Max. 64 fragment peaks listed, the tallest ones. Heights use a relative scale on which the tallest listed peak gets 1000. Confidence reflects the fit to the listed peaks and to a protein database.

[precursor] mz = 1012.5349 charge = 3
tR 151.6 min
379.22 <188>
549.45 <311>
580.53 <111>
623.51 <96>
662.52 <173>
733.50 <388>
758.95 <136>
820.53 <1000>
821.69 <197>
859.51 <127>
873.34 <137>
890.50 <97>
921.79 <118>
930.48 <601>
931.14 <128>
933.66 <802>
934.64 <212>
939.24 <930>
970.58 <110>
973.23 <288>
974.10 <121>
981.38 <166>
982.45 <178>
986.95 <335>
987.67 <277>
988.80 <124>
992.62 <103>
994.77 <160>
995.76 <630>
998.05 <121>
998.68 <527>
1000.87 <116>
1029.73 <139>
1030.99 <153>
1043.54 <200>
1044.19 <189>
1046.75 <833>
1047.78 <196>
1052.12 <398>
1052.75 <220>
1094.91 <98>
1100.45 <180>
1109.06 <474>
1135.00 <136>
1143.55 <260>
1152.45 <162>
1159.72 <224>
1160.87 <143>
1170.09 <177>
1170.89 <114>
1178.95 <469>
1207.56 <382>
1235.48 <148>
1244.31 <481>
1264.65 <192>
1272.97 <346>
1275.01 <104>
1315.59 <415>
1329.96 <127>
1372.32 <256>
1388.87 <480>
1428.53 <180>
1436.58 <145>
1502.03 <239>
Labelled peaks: y3 = 379.22, y5 = 549.45, y11^2+ = 580.53, b5 = 623.51, y6 = 662.52, y7 = 733.50, b13-18^2+ = 758.95, y8 = 820.53, y8 isotope = 821.69, b7 = 859.51, y9 = 933.66, y9 isotope = 934.64, b16^2+ = 939.24, b8-17 = 970.58, b8 = 987.67, b8 isotope = 988.80, b17^2+ = 995.76, y10-17 = 1029.73, y10 = 1046.75, y10 isotope = 1047.78, b18^2+ = 1052.12, b19^2+ = 1109.06, b20^2+ = 1152.45, y11 = 1159.72, y11 isotope = 1160.87, b21-18^2+ = 1178.95, y22^2+ = 1207.56, b22-18^2+ = 1235.48, b22^2+ = 1244.31, b23^2+ = 1272.97, y24^2+ = 1315.59, y13 = 1388.87, y26^2+ = 1428.53, b26-18^2+ = 1436.58, y14 = 1502.03
Hits:
* [+43.0058]-HLLTDVHQPYGTEINDILLSALGLTMK: tentative

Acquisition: The sample analysed here came from Bacillus subtilis subsp. subtilis str. 168. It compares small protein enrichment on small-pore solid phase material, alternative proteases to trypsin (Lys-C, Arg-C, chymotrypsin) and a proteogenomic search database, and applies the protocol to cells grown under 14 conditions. Cells sonicated; optional small-protein enrichment on 8.5 nm pore styrene-divinylbenzene resin; TCEP/iodoacetamide; digestion with trypsin, Lys-C or Arg-C (RapiGest in main experiment); C18 tips; nanoLC C18 20 cm; top20 CID on Orbitrap Elite or top10 HCD on Q Exactive. The digestion used trypsin. Note that fragmentation was by CID. Low-resolution MS/MS; allow 0.5 m/z on fragment masses.